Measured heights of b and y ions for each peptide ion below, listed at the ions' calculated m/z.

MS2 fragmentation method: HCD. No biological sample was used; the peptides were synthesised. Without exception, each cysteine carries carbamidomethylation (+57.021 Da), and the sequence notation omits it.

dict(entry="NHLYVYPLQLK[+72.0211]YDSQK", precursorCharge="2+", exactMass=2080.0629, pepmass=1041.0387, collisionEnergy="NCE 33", peak_list=[(147.113,295,"y(1)"),(252.109,999,"b(2)"),(365.193,656,"b(3)"),(528.257,358,"b(4)"),(541.280,197,"y(8)++"),(627.325,201,"b(5)"),(640.294,147,"y(5)"),(840.410,140,"y(6)"),(1291.689,240,"y(10)"),(1454.753,118,"y(11)")])

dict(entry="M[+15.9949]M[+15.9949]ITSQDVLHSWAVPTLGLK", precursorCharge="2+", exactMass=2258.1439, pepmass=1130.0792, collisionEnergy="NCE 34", peak_list=[(147.113,210,"y(1)"),(260.197,86,"y(2)"),(295.078,256,"b(2)"),(317.218,212,"y(3)"),(408.162,75,"b(3)"),(430.302,168,"y(4)"),(509.210,54,"b(4)"),(628.403,999,"y(6)"),(638.289,49,"b(11)++"),(727.471,106,"y(7)"),(798.508,61,"y(8)"),(839.327,54,"b(7)"),(983.044,42,"y(18)++"),(984.588,89,"y(9)"),(1071.620,149,"y(10)"),(1188.539,39,"b(10)"),(1208.679,174,"y(11)"),(1321.763,105,"y(12)"),(1631.756,49,"b(14)")])

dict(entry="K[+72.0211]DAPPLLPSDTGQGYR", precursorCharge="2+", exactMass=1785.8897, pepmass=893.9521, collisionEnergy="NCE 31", peak_list=[(175.119,156,"y(1)"),(316.150,217,"b(2)"),(387.187,309,"b(3)"),(395.204,21,"y(3)"),(484.240,67,"b(4)"),(490.725,11,"y(9)++"),(547.267,14,"y(10)++"),(580.284,44,"y(5)"),(652.336,79,"y(12)++"),(681.331,155,"y(6)"),(694.377,53,"b(6)"),(700.862,918,"y(13)++"),(796.358,5,"y(7)"),(807.461,237,"b(7)"),(883.390,35,"y(8)"),(980.443,999,"y(9)"),(1093.527,250,"y(10)"),(1206.611,37,"y(11)"),(1207.620,16,"b(11)"),(1303.664,220,"y(12)"),(1400.717,100,"y(13)"),(1471.754,9,"y(14)")])

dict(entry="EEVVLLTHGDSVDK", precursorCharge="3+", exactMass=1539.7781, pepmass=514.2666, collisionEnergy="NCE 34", peak_list=[(147.113,417,"y(1)"),(259.092,397,"b(2)"),(262.140,427,"y(2)"),(358.161,47,"b(3)"),(379.177,747,"y(7)++"),(429.701,866,"y(8)++"),(448.240,247,"y(4)"),(486.243,634,"y(9)++"),(542.785,999,"y(10)++"),(563.267,66,"y(5)"),(592.320,350,"y(11)++"),(620.289,732,"y(6)"),(641.854,114,"y(12)++"),(757.348,682,"y(7)"),(858.395,863,"y(8)"),(971.479,422,"y(9)"),(1084.563,197,"y(10)")])

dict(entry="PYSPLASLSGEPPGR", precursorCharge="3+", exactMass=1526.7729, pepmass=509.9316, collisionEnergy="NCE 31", peak_list=[(165.100,4,"y(3)++"),(175.119,999,"y(1)"),(213.627,186,"y(4)++"),(232.140,6,"y(2)"),(261.123,48,"b(2)"),(329.193,86,"y(3)"),(348.155,25,"b(3)"),(426.246,528,"y(4)"),(445.208,51,"b(4)"),(555.289,57,"y(5)"),(558.292,87,"b(5)"),(612.310,179,"y(6)"),(629.329,64,"b(6)"),(699.342,329,"y(7)"),(716.361,70,"b(7)"),(812.426,35,"y(8)"),(916.477,15,"b(9)"),(970.495,14,"y(10)"),(1102.542,10,"b(11)")])

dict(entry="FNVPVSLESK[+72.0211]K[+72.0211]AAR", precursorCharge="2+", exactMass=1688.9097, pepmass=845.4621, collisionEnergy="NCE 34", peak_list=[(175.119,53,"y(1)"),(246.156,31,"y(2)"),(262.119,735,"b(2)"),(317.193,41,"y(3)"),(361.187,59,"b(3)"),(458.240,19,"b(4)"),(517.309,47,"y(4)"),(523.796,3,"y(8)++"),(557.308,6,"b(5)"),(567.312,4,"y(9)++"),(644.340,4,"b(6)"),(665.372,112,"y(11)++"),(714.906,13,"y(12)++"),(717.425,46,"y(5)"),(757.424,3,"b(7)"),(804.457,179,"y(6)"),(886.467,4,"b(8)"),(933.500,225,"y(7)"),(1046.584,127,"y(8)"),(1133.616,531,"y(9)"),(1173.615,3,"b(10)"),(1232.684,142,"y(10)"),(1329.737,999,"y(11)"),(1428.806,42,"y(12)"),(1542.849,3,"y(13)")])

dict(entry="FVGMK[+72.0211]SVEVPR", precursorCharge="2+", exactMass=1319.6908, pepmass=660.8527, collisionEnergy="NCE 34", peak_list=[(175.119,297,"y(1)"),(247.144,100,"b(2)"),(272.172,192,"y(2)"),(304.166,197,"b(3)"),(371.240,136,"y(3)"),(443.753,26,"y(7)++"),(500.283,100,"y(4)"),(537.784,46,"y(9)++"),(599.351,86,"y(5)"),(686.383,499,"y(6)"),(886.499,333,"y(7)"),(1017.540,97,"y(8)"),(1074.561,999,"y(9)"),(1173.630,29,"y(10)")])

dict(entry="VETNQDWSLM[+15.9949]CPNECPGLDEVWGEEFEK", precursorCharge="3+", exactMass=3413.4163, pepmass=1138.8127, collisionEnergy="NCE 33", peak_list=[(147.113,198,"y(1)"),(229.118,284,"b(2)"),(276.155,107,"y(2)"),(330.166,78,"b(3)"),(423.224,302,"y(3)"),(512.243,145,"y(8)++"),(552.266,276,"y(4)"),(572.267,128,"b(5)"),(681.309,147,"y(5)"),(687.294,149,"b(6)"),(738.330,888,"y(6)"),(767.857,370,"y(13)++"),(873.374,144,"b(7)"),(924.410,999,"y(7)"),(1023.478,344,"y(8)"),(1152.521,221,"y(9)"),(1267.548,272,"y(10)"),(1437.653,182,"y(12)"),(1534.706,948,"y(13)")])

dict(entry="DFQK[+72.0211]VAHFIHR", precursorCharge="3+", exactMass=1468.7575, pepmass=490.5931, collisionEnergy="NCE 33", peak_list=[(175.119,801,"y(1)"),(263.103,209,"b(2)"),(286.669,29,"y(4)++"),(312.178,403,"y(2)"),(355.198,530,"y(5)++"),(390.717,452,"y(6)++"),(391.161,50,"b(3)"),(425.262,493,"y(3)"),(440.251,306,"y(7)++"),(540.309,748,"y(8)++"),(572.330,999,"y(4)"),(591.277,41,"b(4)"),(604.338,193,"y(9)++"),(709.389,626,"y(5)"),(780.426,813,"y(6)"),(879.495,550,"y(7)"),(1079.611,45,"y(8)")])

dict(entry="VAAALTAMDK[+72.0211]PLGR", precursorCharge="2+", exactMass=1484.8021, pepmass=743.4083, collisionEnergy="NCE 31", peak_list=[(171.113,406,"b(2)"),(175.119,999,"y(1)"),(232.140,105,"y(2)"),(242.150,713,"b(3)"),(313.187,380,"b(4)"),(426.271,84,"b(5)"),(442.277,370,"y(4)"),(444.734,15,"y(7)++"),(480.253,5,"y(8)++"),(527.319,23,"b(6)"),(571.300,12,"b(11)++"),(598.356,34,"b(7)"),(642.393,388,"y(5)"),(656.352,3,"b(13)++"),(757.420,174,"y(6)"),(888.461,323,"y(7)"),(959.498,391,"y(8)"),(1044.539,4,"b(10)"),(1060.546,645,"y(9)"),(1141.592,30,"b(11)"),(1173.630,191,"y(10)"),(1244.667,84,"y(11)"),(1315.704,51,"y(12)")])

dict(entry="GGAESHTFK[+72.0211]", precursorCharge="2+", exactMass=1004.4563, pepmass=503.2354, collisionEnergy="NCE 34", peak_list=[(110.071,197,"immonium H"),(115.050,173,"b(2)"),(186.087,268,"b(3)"),(219.134,999,"y(1)"),(315.130,29,"b(4)"),(366.202,270,"y(2)"),(402.162,9,"b(5)"),(410.695,9,"y(6)++"),(446.214,33,"y(7)++"),(467.250,148,"y(3)"),(474.725,6,"y(8)++"),(539.221,71,"b(6)"),(604.309,160,"y(4)"),(640.269,150,"b(7)"),(691.341,430,"y(5)"),(787.337,123,"b(8)"),(820.384,341,"y(6)"),(891.421,116,"y(7)"),(948.442,6,"y(8)")])